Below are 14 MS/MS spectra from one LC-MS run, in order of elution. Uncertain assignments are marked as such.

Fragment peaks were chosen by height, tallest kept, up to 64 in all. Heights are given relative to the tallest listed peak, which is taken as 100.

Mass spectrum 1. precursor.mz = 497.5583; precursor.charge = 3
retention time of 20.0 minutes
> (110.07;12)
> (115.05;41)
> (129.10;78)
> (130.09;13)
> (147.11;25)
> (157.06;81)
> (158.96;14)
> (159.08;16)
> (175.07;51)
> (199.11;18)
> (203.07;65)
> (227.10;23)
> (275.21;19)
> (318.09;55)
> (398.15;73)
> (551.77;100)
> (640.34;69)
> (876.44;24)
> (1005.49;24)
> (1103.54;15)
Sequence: SDDAPEEQNTEKK
Match probability: 0.99
Bond coverage: 7 of 12; Species: Saccharomyces cerevisiae
Labelled peaks: [(129.10, "y1-H2O"), (130.09, "y1-NH3"), (147.11, "y1"), (175.07, "a2"), (199.11, "int PE-CO"), (203.07, "b2"), (227.10, "int PE"), (275.21, "y2"), (318.09, "b3"), (551.77, "y9 2+"), (876.44, "y7"), (1005.49, "y8")]

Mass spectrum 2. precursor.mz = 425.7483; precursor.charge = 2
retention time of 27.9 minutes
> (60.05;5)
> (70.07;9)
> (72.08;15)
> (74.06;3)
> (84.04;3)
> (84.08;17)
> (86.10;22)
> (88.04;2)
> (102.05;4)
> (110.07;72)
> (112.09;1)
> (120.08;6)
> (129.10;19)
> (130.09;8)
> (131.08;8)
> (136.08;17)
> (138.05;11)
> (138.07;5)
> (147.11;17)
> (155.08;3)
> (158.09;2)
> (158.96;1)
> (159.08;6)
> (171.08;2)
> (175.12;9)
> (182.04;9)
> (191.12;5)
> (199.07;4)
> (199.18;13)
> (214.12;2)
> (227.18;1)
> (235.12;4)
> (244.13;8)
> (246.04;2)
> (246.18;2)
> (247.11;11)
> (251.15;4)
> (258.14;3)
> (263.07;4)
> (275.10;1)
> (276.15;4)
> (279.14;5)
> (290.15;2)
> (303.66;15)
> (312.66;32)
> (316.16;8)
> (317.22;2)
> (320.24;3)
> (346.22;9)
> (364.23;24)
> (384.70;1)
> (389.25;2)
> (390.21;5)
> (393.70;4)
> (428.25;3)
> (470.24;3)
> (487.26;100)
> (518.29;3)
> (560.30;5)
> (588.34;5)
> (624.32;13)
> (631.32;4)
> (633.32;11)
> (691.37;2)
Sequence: LIHPASGR
Match probability: 0.98
Bond coverage: 4 of 7; Species: Saccharomyces cerevisiae
Labelled peaks: [(60.05, "immonium S"), (70.07, "immonium P"), (86.10, "immonium L/I"), (110.07, "immonium H"), (112.09, "immonium R-NH3"), (131.08, "int AS-CO"), (158.09, "y1-NH3"), (159.08, "int AS"), (175.12, "y1"), (199.18, "a2"), (227.18, "b2"), (235.12, "int HP"), (244.13, "y5 2+"), (251.15, "int IH"), (303.66, "y6-H2O 2+"), (312.66, "y6 2+"), (346.22, "b3-H2O"), (364.23, "b3"), (390.21, "y4"), (470.24, "y5-NH3"), (487.26, "y5"), (624.32, "y6")]

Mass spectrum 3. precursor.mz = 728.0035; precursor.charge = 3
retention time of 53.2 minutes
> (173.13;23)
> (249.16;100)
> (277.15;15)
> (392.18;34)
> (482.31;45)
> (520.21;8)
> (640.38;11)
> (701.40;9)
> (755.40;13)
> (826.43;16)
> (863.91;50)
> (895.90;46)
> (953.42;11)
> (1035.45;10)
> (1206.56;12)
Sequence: IYDPELM[+15.9949]RQEDEENKEK
Match probability: 0.60
Labelled peaks: [(249.16, "a2"), (277.15, "b2"), (392.18, "b3"), (895.90, "y14 2+"), (953.42, "y15 2+")]

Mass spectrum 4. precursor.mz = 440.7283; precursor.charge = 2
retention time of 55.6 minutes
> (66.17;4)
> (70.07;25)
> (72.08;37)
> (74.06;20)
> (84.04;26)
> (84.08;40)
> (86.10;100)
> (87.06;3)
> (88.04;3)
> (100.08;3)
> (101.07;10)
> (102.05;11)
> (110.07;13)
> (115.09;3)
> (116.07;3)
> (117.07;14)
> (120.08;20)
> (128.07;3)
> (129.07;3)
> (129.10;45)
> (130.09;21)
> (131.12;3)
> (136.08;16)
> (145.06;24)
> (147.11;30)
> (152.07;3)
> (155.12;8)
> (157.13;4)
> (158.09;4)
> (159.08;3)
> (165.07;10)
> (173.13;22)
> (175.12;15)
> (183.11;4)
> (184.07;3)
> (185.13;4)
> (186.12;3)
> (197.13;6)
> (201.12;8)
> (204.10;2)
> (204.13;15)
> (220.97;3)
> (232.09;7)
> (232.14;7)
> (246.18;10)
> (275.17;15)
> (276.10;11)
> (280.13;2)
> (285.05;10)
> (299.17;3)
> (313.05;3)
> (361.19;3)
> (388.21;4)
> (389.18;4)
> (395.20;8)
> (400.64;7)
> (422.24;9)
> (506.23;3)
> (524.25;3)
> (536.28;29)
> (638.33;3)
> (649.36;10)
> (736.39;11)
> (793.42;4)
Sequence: SGSLNFAGK
Match probability: 0.99
Bond coverage: 8 of 8; Species: Saccharomyces cerevisiae
Labelled peaks: [(84.08, "immonium K-NH3"), (86.10, "immonium L/I"), (87.06, "immonium N"), (101.07, "int AG-CO"), (117.07, "a2"), (120.08, "immonium F"), (129.07, "int AG"), (129.10, "y1-H2O"), (130.09, "y1-NH3"), (145.06, "b2"), (147.11, "y1"), (173.13, "int SL-CO"), (183.11, "int SL-H2O"), (186.12, "y2-H2O"), (201.12, "int SL"), (204.10, "a3"), (204.13, "y2"), (232.09, "b3"), (275.17, "y3"), (388.21, "y8-H2O 2+"), (422.24, "y4"), (536.28, "y5"), (649.36, "y6"), (736.39, "y7"), (793.42, "y8")]

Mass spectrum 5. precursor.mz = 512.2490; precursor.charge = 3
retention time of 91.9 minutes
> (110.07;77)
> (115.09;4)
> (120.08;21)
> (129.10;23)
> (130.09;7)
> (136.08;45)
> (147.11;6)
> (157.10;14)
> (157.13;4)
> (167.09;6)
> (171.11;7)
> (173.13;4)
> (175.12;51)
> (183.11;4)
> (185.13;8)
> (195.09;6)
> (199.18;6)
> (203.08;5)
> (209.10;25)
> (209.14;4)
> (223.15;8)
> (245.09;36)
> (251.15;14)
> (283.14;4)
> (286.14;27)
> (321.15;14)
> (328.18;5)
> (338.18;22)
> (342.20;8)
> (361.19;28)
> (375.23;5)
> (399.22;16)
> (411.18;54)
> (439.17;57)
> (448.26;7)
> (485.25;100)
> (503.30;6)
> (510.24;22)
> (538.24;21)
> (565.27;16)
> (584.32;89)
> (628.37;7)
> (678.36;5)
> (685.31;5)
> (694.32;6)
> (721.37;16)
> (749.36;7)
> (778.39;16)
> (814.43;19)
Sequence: HLENALYETMSAR
Match probability: 0.90
Bond coverage: 5 of 12; Species: Saccharomyces cerevisiae
Labelled peaks: [(110.07, "immonium H"), (136.08, "immonium Y"), (175.12, "y1"), (223.15, "a2"), (251.15, "b2"), (283.14, "b5 2+"), (565.27, "b5"), (678.36, "b6"), (694.32, "y6")]

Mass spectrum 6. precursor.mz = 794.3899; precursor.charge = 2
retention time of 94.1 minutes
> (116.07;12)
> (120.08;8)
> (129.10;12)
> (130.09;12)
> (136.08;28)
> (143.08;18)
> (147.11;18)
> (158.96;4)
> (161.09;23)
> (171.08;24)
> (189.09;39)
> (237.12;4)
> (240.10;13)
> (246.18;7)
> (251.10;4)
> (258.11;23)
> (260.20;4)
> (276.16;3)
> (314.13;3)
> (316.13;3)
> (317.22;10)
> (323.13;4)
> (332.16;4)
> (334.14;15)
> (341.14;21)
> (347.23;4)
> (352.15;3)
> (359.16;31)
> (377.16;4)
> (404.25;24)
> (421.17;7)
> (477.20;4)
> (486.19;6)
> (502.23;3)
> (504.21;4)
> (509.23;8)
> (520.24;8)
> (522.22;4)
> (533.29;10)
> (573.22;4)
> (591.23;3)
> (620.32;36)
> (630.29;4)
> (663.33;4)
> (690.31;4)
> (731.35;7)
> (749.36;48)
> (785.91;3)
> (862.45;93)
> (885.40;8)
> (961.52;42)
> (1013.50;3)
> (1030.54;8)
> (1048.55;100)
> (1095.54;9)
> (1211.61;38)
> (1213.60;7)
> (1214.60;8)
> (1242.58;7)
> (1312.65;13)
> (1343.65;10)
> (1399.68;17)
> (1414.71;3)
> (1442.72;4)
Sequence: STSTYSVIESESGLK
Match probability: 0.99
Bond coverage: 13 of 14; Species: Saccharomyces cerevisiae
Labelled peaks: [(129.10, "y1-H2O"), (130.09, "y1-NH3"), (136.08, "immonium Y"), (147.11, "y1"), (161.09, "a2"), (171.08, "b2-H2O"), (189.09, "b2"), (251.10, "int YS"), (258.11, "b3-H2O"), (260.20, "y2"), (317.22, "y3"), (334.14, "int STY-H2O"), (352.15, "int STY"), (359.16, "b4-H2O"), (377.16, "b4"), (404.25, "y4"), (522.22, "b5-H2O"), (533.29, "y5"), (620.32, "y6"), (731.35, "y7-H2O"), (749.36, "y7"), (862.45, "y8"), (961.52, "y9"), (1030.54, "y10-H2O"), (1048.55, "y10"), (1211.61, "y11"), (1312.65, "y12"), (1399.68, "y13")]

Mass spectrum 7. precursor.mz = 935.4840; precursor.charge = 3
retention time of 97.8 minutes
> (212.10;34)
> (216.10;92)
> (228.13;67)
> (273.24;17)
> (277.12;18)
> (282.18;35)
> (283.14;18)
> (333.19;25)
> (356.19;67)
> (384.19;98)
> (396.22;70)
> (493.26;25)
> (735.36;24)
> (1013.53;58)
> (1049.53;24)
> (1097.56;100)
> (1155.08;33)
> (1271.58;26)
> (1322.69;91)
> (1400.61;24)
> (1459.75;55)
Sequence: TNPAINPAPNVNAAHPIITYSQQTGSK
Match probability: 0.90
Bond coverage: 7 of 26; Species: Saccharomyces cerevisiae
Labelled peaks: [(212.10, "int NP"), (216.10, "b2"), (228.13, "int IN"), (282.18, "int PAI"), (283.14, "int NPA"), (356.19, "a4"), (384.19, "b4"), (396.22, "int NPAI"), (735.36, "y7"), (1013.53, "y19 2+"), (1097.56, "y21 2+"), (1322.69, "y12"), (1459.75, "y13")]

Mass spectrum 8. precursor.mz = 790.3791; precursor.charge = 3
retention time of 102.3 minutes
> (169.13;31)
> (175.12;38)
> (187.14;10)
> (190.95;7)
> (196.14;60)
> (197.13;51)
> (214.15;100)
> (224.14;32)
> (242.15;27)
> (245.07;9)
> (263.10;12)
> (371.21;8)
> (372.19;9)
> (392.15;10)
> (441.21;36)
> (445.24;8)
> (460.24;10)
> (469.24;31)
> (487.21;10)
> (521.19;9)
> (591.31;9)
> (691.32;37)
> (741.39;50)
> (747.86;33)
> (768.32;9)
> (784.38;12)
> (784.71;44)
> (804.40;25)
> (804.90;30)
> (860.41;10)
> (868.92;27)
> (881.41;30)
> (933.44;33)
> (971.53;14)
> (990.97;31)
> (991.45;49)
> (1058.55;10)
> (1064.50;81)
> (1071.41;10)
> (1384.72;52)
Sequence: QIFDEELIKQEDEEYRER
Match probability: 0.99
Bond coverage: 9 of 17; Species: Saccharomyces cerevisiae
Labelled peaks: [(175.12, "y1"), (214.15, "a2"), (224.14, "b2-H2O"), (242.15, "b2"), (245.07, "int DE"), (263.10, "int FD"), (371.21, "b3-H2O"), (372.19, "b3-NH3"), (392.15, "int FDE"), (441.21, "y6 2+"), (487.21, "b4-NH3"), (521.19, "int FDEE"), (691.32, "y10 2+"), (747.86, "y11 2+"), (784.38, "p-H2O 3+"), (784.71, "p-NH3 3+"), (804.40, "y12 2+"), (804.90, "y12 2+ M+1"), (860.41, "y13-NH3 2+"), (868.92, "y13 2+"), (881.41, "y6"), (933.44, "y14 2+"), (990.97, "y15 2+"), (1064.50, "y16 2+")]

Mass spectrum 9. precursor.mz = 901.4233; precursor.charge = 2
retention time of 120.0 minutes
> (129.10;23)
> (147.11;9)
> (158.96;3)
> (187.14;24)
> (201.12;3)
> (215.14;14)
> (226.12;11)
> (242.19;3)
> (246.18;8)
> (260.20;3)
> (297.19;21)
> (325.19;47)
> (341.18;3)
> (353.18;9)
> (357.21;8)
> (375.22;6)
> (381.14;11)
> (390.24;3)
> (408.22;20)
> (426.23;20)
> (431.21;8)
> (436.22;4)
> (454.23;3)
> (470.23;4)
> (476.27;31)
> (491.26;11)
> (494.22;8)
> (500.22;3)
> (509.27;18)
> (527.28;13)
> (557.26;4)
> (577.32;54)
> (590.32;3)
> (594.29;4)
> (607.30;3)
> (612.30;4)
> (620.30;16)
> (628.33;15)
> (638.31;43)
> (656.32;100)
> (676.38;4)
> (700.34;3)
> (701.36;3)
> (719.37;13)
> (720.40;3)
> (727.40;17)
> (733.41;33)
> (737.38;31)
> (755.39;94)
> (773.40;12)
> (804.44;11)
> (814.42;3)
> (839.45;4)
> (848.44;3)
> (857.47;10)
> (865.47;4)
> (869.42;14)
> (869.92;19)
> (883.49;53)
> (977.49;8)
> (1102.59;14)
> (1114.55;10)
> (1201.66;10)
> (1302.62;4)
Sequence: [-17.0265]-QQLM[+15.9949]STHEQILIC[+45.9877]GR
Match probability: 0.90
Bond coverage: 9 of 14; Species: Saccharomyces cerevisiae
Labelled peaks: [(325.19, "a3"), (353.18, "b3"), (381.14, "y3"), (436.22, "b4-CH4SO"), (494.22, "y4"), (500.22, "b4"), (607.30, "y5"), (720.40, "y6"), (848.44, "y7"), (869.42, "p-CH4SO 2+"), (977.49, "y8"), (1114.55, "y9"), (1302.62, "y11")]

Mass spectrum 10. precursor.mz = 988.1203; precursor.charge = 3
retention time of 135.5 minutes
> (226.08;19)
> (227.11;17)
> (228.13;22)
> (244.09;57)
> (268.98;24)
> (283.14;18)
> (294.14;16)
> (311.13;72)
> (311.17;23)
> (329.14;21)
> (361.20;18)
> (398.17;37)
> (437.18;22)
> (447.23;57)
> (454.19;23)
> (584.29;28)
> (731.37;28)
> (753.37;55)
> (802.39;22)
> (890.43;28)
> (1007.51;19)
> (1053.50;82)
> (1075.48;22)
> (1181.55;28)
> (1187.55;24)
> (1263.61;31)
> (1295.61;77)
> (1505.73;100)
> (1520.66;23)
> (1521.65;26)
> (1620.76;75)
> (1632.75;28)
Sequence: EAGASGVELWSQVQAM[+15.9949]DQEQAFHNWK
Match probability: 0.90
Bond coverage: 7 of 25; Species: Saccharomyces cerevisiae
Labelled peaks: [(311.13, "b4-H2O"), (329.14, "b4"), (398.17, "b5-H2O"), (447.23, "y3"), (584.29, "y4"), (731.37, "y5"), (802.39, "y6"), (1187.55, "y9"), (1520.66, "y12")]

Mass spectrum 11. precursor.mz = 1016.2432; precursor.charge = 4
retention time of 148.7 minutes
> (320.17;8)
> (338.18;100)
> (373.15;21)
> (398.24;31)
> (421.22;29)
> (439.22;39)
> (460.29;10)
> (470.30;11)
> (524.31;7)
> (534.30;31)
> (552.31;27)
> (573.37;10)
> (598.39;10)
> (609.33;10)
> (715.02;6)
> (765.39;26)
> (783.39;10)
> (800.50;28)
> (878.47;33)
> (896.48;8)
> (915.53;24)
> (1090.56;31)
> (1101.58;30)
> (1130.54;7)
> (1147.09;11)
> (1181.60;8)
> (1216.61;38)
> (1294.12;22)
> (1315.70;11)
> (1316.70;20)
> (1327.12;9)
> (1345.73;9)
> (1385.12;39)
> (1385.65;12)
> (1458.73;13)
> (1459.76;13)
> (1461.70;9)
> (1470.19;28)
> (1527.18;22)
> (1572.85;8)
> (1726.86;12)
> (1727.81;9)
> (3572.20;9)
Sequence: SHITLGSSILDGLDDEDDEHNQVLNKDADDNLITAIR
Match probability: 0.90
Bond coverage: 17 of 36; Species: Saccharomyces cerevisiae
Labelled peaks: [(320.17, "b3-H2O"), (338.18, "b3"), (421.22, "b4-H2O"), (439.22, "b4"), (460.29, "y4"), (524.31, "a5"), (534.30, "b5-H2O"), (552.31, "b5"), (573.37, "y5"), (609.33, "b6"), (765.39, "y20 3+"), (783.39, "b8"), (800.50, "y7"), (878.47, "b9-H2O"), (896.48, "b9"), (915.53, "y8"), (1101.58, "y10"), (1181.60, "b12"), (1216.61, "y11"), (1294.12, "b24-NH3 2+"), (1327.12, "y23 2+"), (1458.73, "y13"), (1527.18, "y27 2+")]

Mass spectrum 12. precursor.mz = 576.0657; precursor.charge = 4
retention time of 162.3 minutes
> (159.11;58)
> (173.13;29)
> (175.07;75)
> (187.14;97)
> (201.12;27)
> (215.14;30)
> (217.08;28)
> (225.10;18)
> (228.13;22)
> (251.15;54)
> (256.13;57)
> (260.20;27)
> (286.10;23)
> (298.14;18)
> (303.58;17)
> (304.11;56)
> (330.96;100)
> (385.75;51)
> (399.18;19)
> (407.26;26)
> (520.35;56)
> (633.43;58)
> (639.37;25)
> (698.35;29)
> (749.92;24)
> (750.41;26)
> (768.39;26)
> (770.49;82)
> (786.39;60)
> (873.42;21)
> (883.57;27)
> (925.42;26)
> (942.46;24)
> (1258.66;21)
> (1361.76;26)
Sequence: SSVTDSIIHSDYLIHILFIK
Match probability: 0.90
Bond coverage: 8 of 19; Species: Saccharomyces cerevisiae
Labelled peaks: [(175.07, "b2"), (256.13, "b3-H2O"), (260.20, "y2"), (286.10, "int TDS-H2O"), (304.11, "int TDS"), (385.75, "y6 2+"), (407.26, "y3"), (520.35, "y4"), (633.43, "y5"), (749.92, "y12 2+"), (750.41, "y12 2+ M+1"), (770.49, "y6"), (883.57, "y7")]

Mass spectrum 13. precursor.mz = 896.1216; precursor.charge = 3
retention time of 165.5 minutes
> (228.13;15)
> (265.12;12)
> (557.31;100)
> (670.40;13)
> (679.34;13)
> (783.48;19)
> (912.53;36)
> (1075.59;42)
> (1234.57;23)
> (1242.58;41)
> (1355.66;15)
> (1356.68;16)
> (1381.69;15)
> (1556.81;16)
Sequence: RFEQTQEDSLYTIYELLPVWR
Match probability: 0.90
Bond coverage: 6 of 20; Species: Saccharomyces cerevisiae
Labelled peaks: [(265.12, "int YT"), (557.31, "y4"), (670.40, "y5"), (783.48, "y6"), (912.53, "y7"), (1075.59, "y8"), (1234.57, "b10")]

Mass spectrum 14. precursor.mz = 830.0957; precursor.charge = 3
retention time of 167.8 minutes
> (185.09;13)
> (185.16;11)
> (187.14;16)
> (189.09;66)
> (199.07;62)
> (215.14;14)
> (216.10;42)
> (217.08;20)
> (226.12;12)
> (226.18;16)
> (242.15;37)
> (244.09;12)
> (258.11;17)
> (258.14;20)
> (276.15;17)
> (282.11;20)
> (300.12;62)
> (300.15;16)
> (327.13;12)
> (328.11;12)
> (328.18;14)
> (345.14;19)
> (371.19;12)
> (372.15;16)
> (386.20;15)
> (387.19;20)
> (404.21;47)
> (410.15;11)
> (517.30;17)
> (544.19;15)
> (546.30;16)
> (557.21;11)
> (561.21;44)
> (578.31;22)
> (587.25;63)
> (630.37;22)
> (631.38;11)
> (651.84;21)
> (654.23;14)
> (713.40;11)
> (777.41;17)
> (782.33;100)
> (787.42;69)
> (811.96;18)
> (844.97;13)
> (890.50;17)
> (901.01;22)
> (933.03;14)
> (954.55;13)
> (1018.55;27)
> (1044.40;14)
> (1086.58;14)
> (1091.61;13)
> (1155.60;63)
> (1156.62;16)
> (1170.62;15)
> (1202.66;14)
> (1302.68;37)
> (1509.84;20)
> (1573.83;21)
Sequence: DTTNEQLISALFHQLM[+15.9949]LLQEK
Match probability: 0.99
Bond coverage: 11 of 20; Species: Saccharomyces cerevisiae
Labelled peaks: [(189.09, "a2"), (199.07, "b2-H2O"), (216.10, "int TN"), (217.08, "b2"), (242.15, "int QL"), (244.09, "int NE"), (258.11, "int EQ"), (258.14, "y2-H2O"), (276.15, "y2"), (300.12, "b3-H2O"), (327.13, "int TNE-H2O"), (345.14, "int TNE"), (371.19, "int EQL"), (372.15, "int NEQ"), (386.20, "y3-H2O"), (387.19, "y3-NH3"), (404.21, "y3"), (517.30, "y4"), (544.19, "b5-NH3"), (561.21, "b5"), (578.31, "y9 2+"), (651.84, "y10 2+"), (777.41, "y6"), (787.42, "y13 2+"), (890.50, "y7"), (954.55, "y8-CH4SO"), (1018.55, "y8"), (1091.61, "y9-CH4SO"), (1302.68, "y10"), (1509.84, "y13-CH4SO"), (1573.83, "y13")]

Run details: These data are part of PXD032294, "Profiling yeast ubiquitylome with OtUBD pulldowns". Sample source (organism): Saccharomyces cerevisiae. Sample details: material: whole cell lysate, affinity pulldown eluate; medium: YPD; time: mid-exponential phase. The proteins underwent trypsin digestion. Instrument of acquisition: Q Exactive.